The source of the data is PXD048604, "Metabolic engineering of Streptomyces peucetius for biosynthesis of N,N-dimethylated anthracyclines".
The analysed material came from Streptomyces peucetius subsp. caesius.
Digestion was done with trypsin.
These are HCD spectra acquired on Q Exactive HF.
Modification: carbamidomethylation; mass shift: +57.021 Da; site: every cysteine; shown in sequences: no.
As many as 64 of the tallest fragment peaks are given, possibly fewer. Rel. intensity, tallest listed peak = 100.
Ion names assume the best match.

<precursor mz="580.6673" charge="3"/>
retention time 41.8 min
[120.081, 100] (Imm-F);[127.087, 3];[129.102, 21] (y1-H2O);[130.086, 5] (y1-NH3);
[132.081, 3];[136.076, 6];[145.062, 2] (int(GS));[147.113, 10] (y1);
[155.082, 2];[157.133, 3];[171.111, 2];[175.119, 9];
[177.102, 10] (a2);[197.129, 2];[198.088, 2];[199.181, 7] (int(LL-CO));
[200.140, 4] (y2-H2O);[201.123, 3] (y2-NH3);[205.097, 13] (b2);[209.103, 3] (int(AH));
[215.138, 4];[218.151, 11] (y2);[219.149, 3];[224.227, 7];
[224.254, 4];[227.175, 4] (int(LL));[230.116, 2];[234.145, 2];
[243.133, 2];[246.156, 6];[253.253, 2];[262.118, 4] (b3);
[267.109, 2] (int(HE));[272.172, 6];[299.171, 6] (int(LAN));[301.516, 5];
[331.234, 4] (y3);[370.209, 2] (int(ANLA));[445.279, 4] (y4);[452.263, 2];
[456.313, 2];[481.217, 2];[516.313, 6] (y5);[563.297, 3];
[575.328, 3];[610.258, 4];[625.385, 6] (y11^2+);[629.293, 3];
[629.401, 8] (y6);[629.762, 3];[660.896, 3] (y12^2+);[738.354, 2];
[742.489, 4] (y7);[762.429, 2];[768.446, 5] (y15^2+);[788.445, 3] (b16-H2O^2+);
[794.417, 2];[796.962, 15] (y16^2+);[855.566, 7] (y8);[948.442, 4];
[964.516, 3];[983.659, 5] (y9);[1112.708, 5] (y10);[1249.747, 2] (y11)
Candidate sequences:
  FGGSAAHEKLLLANLAK - very strong, 99%
Formula: C79H130N22O22
Theoretical neutral mass: 1738.9730 Da
Error: +4.1 ppm
Explained intensity: 72%
Backbone bonds with an ion: 15 of 16
Protein: Large ribosomal subunit protein bL17 (rplQ, A0ABY6IA28)
Residues: 10-26
Protein's organism: Streptomyces peucetius
Order not fixed by the main ion series: S4-A5